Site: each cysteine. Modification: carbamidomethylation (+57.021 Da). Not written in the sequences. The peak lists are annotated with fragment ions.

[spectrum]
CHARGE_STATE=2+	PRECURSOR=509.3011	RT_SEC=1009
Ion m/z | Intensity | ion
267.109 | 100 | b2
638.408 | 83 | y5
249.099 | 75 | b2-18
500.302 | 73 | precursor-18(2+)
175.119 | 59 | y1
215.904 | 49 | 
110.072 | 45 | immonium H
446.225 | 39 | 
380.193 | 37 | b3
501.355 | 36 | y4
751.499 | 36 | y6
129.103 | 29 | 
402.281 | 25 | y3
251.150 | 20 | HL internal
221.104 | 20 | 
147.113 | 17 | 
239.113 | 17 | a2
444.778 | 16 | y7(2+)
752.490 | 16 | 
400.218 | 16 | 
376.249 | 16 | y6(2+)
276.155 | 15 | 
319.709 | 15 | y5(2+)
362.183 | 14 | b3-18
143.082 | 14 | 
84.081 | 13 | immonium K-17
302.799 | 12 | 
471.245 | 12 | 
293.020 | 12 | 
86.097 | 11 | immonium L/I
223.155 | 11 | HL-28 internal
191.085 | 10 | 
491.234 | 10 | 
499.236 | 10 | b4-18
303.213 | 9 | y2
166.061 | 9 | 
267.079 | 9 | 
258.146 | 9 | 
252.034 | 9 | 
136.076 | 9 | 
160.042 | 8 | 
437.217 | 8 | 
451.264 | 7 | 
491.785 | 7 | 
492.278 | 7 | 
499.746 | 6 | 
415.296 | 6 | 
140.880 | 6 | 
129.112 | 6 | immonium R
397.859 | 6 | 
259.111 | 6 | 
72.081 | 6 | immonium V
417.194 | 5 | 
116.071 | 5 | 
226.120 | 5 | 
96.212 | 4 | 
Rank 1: EHLHVVKR
Est. probability: 99%
Modified residues: none | Error: -0.3 ppm | Matched intensity: 65% | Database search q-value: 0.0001 | From protein: Protein ERGIC-53 (Lman1, Q9D0F3) | Position in protein: 448-455 | Protein's organism: Mus musculus | Order not fixed by the main ion series: none

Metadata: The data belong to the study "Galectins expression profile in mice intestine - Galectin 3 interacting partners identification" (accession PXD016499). Taxon: Mus musculus. Cleaved with trypsin. Fragmentation by HCD.